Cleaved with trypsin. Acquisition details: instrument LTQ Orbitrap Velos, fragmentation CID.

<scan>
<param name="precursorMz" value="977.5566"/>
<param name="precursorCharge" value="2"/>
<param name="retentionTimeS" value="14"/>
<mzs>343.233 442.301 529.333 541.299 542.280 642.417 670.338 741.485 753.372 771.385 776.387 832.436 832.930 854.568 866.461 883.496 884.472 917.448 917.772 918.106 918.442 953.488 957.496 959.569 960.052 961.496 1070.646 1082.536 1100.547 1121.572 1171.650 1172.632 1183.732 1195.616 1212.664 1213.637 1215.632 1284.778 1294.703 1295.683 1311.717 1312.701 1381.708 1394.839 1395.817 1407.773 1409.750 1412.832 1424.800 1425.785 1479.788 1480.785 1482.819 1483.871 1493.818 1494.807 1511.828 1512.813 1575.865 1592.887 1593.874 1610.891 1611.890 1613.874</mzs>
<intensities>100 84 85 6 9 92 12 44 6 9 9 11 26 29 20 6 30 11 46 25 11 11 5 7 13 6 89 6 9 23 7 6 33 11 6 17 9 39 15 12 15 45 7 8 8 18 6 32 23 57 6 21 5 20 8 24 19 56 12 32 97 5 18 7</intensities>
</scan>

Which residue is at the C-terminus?
The residue is lysine (K).

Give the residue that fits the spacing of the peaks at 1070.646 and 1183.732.
Observed 113.086, residue mass 113.084, matched to leucine or isoleucine (L/I).

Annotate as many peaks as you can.
y3 +PVK (343.233); y4 +V (442.301); y5 +S (529.333); y6 +L (642.417); y7 +V (741.485); y8 +L (854.568); y10 +SE (1070.646); y11 +L (1183.732); y12 +T (1284.778); y13 +Q (1412.832); y14 +A (1483.871); b5 (542.280); b6 +Q (670.338); b7 +T (771.385); b8 +L (884.472); b10 +SE (1100.547); b11 +L (1213.637); b12 +V (1312.701); b13 +L (1425.785); b14 +S (1512.813); b15 +V (1611.890); y13-NH3 (1395.817); b7-H2O (753.372); b8-H2O (866.461); b9-H2O (953.488); b10-H2O (1082.536); b11-H2O (1195.616); b12-NH3 (1295.683); b13-H2O (1407.773); b14-H2O (1494.807); b15-H2O (1593.874)

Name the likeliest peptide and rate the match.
{"LQ(+0.98)N(+0.98)LAQTLSELVLSVPVK": 0.98}

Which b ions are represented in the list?
b5, b6, b7, b8, b10, b11, b12, b13, b14 and b15.

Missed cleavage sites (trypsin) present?
Zero missed sites.